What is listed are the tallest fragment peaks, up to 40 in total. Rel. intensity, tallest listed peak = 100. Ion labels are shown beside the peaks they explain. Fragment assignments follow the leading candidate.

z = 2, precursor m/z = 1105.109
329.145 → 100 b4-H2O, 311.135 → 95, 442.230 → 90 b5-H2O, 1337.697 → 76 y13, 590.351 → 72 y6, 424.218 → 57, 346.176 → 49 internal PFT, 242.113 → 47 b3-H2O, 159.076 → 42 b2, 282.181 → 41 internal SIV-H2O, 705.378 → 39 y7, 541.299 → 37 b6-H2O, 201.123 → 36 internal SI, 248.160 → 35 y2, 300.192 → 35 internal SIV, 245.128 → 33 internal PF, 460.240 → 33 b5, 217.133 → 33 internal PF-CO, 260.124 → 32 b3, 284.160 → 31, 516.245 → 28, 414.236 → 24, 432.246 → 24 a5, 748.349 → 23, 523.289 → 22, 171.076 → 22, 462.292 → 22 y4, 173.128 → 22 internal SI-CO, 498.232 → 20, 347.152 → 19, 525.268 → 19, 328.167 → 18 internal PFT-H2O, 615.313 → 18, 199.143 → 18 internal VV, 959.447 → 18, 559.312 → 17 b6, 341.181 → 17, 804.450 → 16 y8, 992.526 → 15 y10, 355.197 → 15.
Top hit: SATSIVVTLPFTSTVN[Deamidated]GATLTK, 0.99
Modified residues: deamidation on N16; Elemental formula: C98H165N23O34; Calculated mass: 2208.1889 Da; Explained intensity: 70%

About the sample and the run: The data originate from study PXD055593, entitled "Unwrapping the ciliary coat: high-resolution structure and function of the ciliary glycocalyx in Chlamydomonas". The specimen is from Chlamydomonas reinhardtii. Sample details: strain: M32; genotype: wild type; material: isolated cilia. Enzyme used for proteolysis: trypsin. Data were collected with HCD fragmentation on Q Exactive HF.